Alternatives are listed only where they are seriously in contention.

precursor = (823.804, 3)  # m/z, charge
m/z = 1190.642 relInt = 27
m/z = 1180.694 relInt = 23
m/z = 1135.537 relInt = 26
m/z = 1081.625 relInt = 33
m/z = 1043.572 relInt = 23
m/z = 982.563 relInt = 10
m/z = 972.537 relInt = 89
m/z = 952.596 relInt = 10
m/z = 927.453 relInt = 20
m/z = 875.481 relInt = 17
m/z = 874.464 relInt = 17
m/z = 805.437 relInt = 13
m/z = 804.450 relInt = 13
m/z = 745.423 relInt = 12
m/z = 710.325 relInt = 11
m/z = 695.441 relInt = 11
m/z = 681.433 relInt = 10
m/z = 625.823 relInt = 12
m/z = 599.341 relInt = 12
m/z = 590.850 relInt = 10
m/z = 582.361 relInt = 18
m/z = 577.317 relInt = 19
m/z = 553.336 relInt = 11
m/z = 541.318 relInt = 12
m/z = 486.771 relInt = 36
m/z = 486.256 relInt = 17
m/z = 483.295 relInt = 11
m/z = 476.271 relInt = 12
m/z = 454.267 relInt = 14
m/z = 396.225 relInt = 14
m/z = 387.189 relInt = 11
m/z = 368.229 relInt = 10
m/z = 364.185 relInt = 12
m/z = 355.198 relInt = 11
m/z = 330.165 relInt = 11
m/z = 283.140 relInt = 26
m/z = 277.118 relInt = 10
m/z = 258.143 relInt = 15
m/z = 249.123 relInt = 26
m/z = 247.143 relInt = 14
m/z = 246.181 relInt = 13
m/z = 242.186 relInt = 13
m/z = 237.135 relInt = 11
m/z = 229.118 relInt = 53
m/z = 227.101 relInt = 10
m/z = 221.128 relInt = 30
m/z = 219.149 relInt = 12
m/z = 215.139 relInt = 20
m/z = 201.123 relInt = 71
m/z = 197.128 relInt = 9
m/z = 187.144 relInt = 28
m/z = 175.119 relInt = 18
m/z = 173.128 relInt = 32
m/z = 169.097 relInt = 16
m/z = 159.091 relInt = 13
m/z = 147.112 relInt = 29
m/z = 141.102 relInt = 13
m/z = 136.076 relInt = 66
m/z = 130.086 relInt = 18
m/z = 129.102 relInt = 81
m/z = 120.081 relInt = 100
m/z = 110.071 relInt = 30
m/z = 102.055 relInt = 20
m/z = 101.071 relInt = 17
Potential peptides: {"VETGVLKPGTVVVFAPANITTEVK": "very strong"}
Mods: none
Monoisotopic mass: 2468.3890 Da
Share of listed intensity explained: 68%
Cleavages seen: 17 of 23
Protein match: Elongation factor 1-alpha 1 (eEF1alpha1, P08736)
Position in protein: 267-290
Order not shown by the fragments: V1-E2, K7-T10, N18-I19, T21-E22
Annotated peaks: y1 (147.112) | y2 (246.181) | y4 (476.271) | y5 (577.317) | y7 (804.450) | y8 (875.481) | y9 (972.537) | y9^2 (486.771) | y10 (1043.572) | y11 (1190.642) | b2 (229.118) | b3 (330.165) | b4 (387.189) | b5 (486.256) | b6 (599.341) | b10 (982.563) | b11 (1081.625) | b11^2 (541.318) | b12 (1180.694) | b12^2 (590.850) | y1-18 (129.102) | y1-17 (130.086) | a2 (201.123) | internal-AP-28 (141.102) | internal-AP (169.097) | internal-IT-28 (187.144) | internal-IT-18 (197.128) | internal-IT (215.139) | internal-VF-28 (219.149) | internal-LK (242.186) | internal-VF (247.143) | internal-TGV (258.143) | internal-PAN (283.140) | internal-PGTV (355.198) | internal-PANI (396.225) | internal-PGTVV (454.267) | internal-PGTVVV (553.336) | imm. E (102.055) | imm. F (120.081)

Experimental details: Sample species: Drosophila melanogaster. The digesting enzyme was trypsin. Instrument = Q Exactive; fragmentation = HCD.